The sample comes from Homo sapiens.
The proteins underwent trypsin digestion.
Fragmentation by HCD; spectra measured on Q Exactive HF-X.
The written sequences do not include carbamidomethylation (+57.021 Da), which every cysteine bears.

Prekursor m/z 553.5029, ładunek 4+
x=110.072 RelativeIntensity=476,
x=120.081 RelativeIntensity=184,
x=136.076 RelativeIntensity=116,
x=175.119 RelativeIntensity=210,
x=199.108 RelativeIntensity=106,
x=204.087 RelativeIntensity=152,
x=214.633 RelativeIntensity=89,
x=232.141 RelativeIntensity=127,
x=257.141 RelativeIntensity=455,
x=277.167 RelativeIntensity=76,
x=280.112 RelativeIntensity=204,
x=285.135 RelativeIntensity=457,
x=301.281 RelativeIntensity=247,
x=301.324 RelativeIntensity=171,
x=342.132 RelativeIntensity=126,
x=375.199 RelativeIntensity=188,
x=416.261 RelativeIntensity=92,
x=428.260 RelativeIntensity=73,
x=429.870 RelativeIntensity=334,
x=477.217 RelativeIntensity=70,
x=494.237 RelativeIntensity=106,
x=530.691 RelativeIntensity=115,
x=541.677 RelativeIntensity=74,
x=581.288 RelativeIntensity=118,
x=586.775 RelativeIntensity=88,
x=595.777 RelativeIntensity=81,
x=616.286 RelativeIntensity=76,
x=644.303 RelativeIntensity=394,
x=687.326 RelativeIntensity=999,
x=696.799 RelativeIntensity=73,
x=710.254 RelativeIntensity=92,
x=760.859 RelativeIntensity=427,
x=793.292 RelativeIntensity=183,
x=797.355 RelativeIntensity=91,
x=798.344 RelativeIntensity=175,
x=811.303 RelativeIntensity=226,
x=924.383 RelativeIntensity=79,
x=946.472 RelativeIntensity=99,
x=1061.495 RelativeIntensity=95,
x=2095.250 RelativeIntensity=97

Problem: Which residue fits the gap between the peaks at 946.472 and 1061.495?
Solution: The spacing of 115.023 matches aspartate (D), whose residue mass is 115.027.

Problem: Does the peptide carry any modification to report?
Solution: Yes. Present: deamidation on N4.

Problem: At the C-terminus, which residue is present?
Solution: The residue is arginine (R).

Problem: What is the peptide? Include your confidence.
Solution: YRCN(+0.98)DTIPEDYETHQLR
Estimated confidence: 95%
Other candidates: none

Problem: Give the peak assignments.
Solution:
ion	m/z
H immonium	110.072
y10(2+)	644.303
y10(3+)	429.870
b6	811.303
y1	175.119
b6-H2O	793.292
internal PED	342.132
Y immonium	136.076
y7	946.472
y8	1061.495
b5	710.254
y3	416.261
y9-H2O(2+)	586.775
y9(2+)	595.777
b7	924.383
y4(2+)	277.167

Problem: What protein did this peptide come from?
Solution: Cartilage oligomeric matrix protein (COMP, P49747), residues 739 to 755.

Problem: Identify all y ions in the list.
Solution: y1, y3, y4, y7, y8, y9 and y10.